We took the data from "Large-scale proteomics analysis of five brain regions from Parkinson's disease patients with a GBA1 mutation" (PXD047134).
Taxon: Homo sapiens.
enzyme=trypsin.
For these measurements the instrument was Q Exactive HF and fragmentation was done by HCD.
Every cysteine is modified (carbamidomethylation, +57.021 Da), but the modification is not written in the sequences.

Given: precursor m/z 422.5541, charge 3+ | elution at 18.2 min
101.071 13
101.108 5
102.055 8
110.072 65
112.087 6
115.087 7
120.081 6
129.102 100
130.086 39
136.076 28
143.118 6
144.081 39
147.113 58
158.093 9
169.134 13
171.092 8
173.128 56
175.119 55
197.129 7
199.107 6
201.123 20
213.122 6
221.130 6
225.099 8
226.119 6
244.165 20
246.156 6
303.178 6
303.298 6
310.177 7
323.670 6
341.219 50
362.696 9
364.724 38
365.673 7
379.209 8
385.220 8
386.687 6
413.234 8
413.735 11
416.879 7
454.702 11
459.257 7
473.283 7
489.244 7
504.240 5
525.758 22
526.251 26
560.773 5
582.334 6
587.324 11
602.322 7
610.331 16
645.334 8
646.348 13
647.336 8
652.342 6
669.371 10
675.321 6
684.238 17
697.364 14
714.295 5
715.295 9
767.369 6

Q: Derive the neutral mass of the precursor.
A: 1264.640 Da, i.e. (m/z − 1.00728) × 3.

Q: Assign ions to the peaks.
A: {"101.071": "immonium Q", "101.108": "a1", "102.055": "immonium E", "110.072": "immonium H", "120.081": "b2-18^2", "129.102": "y1-18", "130.086": "y1-17", "147.113": "y1", "244.165": "y2", "341.219": "y3", "416.879": "prec-17^3", "560.773": "y10-17^2", "652.342": "y6", "767.369": "y7"}

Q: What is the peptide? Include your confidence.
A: KQELDSSHPPK (confidence 99%)

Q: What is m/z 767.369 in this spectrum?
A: m/z 767.369 is identified as y7, representing the last 7 residues (DSSHPPK), charge 1+.